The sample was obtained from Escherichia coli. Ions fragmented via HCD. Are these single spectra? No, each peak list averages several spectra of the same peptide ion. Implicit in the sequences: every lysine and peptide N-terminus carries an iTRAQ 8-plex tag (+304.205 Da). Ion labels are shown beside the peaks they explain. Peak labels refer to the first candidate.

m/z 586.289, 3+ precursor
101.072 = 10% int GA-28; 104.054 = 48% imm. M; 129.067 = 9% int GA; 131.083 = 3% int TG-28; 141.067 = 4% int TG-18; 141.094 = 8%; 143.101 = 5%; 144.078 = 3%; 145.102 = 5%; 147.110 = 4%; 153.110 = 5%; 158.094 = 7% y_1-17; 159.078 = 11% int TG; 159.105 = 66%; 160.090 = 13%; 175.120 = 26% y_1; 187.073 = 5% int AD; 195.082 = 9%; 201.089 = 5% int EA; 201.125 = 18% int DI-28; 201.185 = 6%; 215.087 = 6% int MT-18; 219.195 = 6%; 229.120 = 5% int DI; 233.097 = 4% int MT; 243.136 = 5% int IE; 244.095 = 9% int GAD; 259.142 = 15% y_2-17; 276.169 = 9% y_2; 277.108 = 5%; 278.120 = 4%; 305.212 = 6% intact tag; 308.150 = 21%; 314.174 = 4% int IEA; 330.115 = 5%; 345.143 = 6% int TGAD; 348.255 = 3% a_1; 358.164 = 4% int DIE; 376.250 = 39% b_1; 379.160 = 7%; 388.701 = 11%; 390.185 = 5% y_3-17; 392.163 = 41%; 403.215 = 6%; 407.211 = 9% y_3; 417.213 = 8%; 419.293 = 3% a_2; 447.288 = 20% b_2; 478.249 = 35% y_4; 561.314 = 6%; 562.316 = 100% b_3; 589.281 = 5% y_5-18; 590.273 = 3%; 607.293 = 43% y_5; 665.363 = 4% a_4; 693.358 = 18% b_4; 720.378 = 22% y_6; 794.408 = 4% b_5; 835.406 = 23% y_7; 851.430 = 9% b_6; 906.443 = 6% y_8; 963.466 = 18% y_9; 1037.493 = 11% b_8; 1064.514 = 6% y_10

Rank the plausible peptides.
AADMTGADIEAMTR - 99%

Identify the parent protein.
Large ribosomal subunit protein uL11 (rplK, P0A7J7), residues 114 to 127.

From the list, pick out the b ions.
b1, b2, b3, b4, b5, b6 and b8.

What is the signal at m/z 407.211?
m/z 407.211 is y_3: the last 3 residues (MTR), charge 1+.

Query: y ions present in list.
y1, y2, y3, y4, y5, y6, y7, y8, y9 and y10.